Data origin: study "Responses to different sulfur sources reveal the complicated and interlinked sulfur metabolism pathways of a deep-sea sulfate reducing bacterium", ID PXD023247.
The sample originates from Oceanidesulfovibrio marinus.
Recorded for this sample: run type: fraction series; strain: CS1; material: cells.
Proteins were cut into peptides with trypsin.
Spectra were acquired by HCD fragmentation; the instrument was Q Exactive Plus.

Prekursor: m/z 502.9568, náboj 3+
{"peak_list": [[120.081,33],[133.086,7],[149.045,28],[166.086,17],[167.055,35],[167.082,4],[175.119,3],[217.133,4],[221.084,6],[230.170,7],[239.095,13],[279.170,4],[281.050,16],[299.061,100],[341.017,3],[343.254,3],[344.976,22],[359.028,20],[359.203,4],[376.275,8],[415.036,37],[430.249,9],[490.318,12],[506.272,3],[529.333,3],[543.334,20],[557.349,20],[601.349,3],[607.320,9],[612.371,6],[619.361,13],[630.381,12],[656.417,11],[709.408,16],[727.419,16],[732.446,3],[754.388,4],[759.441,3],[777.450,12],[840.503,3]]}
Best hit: [TMT6plex]-VLDVPFTFPSR
Posterior probability: 0.95
Elemental formula: C69[13C]4H112N15[15N]O18
Precursor error: +2.7 ppm
Intensity explained: 17%
Cleavages seen: 7 of 10
Cleavage: one end was not made by the enzyme
Residues whose order the peaks leave open: V1-D3, P9-S10
Fragment matches: Imm-F = 120.081 | b3 = 557.349 | b4 = 656.417 | y5 = 607.320 | intact tag = 230.170 | y6 = 754.388 | y3 = 359.203 | y4 = 506.272 | y1 = 175.119